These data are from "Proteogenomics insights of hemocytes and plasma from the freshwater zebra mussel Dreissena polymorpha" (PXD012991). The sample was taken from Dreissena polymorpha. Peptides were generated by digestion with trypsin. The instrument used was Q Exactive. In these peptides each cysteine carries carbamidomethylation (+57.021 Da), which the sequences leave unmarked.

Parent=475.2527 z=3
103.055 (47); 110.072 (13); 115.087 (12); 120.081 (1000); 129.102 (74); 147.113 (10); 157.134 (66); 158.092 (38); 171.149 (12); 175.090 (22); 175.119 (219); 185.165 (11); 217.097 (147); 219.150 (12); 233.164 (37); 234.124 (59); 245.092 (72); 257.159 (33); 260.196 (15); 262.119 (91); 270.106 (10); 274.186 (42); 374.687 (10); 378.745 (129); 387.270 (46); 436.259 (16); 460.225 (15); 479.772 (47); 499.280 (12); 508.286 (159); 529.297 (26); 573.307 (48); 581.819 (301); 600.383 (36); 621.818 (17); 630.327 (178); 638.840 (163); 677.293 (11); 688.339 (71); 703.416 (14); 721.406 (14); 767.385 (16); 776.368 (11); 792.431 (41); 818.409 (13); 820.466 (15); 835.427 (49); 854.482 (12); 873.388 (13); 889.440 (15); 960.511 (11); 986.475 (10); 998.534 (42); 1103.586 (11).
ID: FNFGSDRNVIVR (0.99)
Error: -0.4 ppm; Matched intensity: 76%; Protein match: Galectin (DPMN_130760, A0A9D4H5P5); Location: 220-231; Organism: Dreissena polymorpha; Precursor neutral mass: 1422.736 Da; Order taken from the database: N8-V9
Matched peaks: 120.081 = immonium F; 581.819 = y10++; 175.119 = y1; 630.327 = y11-NH3++; 638.840 = y11++; 508.286 = y9++; 378.745 = y6++; 262.119 = b2; 245.092 = b2-NH3; 234.124 = a2; 573.307 = y10-NH3++; 479.772 = y8++; 387.270 = y3; 998.534 = y9-NH3; 274.186 = y2; 158.092 = y1-NH3; 600.383 = y5; 257.159 = y2-NH3; 436.259 = y7++; 499.280 = y9-H2O++; 854.482 = y7-NH3